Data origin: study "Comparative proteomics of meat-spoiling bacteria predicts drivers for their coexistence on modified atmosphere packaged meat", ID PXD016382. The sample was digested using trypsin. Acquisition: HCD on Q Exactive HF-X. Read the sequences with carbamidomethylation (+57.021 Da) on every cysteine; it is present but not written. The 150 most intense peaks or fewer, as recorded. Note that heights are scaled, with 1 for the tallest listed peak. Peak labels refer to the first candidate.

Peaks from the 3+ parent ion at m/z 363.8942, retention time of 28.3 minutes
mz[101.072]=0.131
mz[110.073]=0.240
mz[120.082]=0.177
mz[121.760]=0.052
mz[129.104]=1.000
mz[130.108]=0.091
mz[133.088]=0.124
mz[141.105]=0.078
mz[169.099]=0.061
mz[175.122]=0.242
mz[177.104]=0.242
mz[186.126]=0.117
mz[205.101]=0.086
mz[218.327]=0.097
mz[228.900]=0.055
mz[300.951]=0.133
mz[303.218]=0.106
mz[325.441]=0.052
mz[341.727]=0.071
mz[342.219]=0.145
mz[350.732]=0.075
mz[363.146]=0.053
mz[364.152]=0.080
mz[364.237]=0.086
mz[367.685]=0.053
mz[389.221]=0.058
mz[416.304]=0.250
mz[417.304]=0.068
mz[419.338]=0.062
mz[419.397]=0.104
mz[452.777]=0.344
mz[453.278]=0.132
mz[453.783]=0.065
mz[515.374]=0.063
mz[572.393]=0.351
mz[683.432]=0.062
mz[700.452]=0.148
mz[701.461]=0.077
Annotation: y1 175.122, y2 303.218, y3 416.304, y4 515.374, y5 572.393, y6 700.452, y6^2 350.732, y8^2 452.777, b2 186.126, y6-NH3 683.432, y6-NH3^2 342.219, b2-NH3 169.099, int GF-CO 177.104, int GF 205.101, imm Q 101.072, imm F 120.082, y3+i 417.304, y8^2+i 453.278, y8^2+2i 453.783, y6+i 701.461
Proposed sequence: GKGFQGVIKR
Estimated confidence: confident
Mods: none | Mass error: +14.0 ppm | Backbone bonds with an ion: 7 of 9 | Observed mass: 1088.661 Da | Order not shown by the fragments: G1-K2, G3-F4